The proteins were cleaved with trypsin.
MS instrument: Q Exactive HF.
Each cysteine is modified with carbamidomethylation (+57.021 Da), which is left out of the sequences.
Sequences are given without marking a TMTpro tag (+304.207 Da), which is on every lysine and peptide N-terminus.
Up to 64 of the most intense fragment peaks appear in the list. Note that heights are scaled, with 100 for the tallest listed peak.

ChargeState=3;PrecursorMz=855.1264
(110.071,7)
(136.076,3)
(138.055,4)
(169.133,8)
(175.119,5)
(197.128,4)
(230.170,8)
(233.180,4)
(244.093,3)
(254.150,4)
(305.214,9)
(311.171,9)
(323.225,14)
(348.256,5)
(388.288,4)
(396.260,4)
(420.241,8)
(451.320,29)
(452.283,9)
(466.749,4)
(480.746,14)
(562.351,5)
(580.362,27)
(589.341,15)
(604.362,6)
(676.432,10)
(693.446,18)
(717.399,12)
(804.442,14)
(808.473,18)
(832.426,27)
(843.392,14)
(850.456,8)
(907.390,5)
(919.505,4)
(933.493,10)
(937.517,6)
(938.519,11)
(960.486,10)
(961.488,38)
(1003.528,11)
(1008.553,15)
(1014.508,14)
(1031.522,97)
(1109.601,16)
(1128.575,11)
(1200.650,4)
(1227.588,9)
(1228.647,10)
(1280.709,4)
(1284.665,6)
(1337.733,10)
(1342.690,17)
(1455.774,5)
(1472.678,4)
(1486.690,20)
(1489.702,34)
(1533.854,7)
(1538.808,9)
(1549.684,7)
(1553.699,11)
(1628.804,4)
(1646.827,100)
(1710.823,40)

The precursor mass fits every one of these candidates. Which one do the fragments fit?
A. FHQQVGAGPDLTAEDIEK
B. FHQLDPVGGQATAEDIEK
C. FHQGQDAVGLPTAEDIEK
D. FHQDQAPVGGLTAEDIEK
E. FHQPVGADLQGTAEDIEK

D
Looking at matched b and y ions, we get 11 for A, 10 for B, 10 for C, 16 for D and 10 for E.

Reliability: confident
Explained peaks:
* 110.071 = immonium H
* 169.133 = PV-CO internal
* 197.128 = PV internal
* 244.093 = QD internal
* 254.150 = PVG internal
* 305.214 = intact tag
* 311.171 = PVGG internal
* 451.320 = y1
* 452.283 = b1
* 480.746 = b5++
* 562.351 = y2-H2O
* 580.362 = y2
* 589.341 = b2
* 693.446 = y3
* 717.399 = b3
* 808.473 = y4
* 832.426 = b4
* 919.505 = y5-H2O
* 937.517 = y5
* 960.486 = b5
* 1003.528 = a6
* 1008.553 = y6
* 1031.522 = b6
* 1109.601 = y7
* 1128.575 = b7
* 1284.665 = b9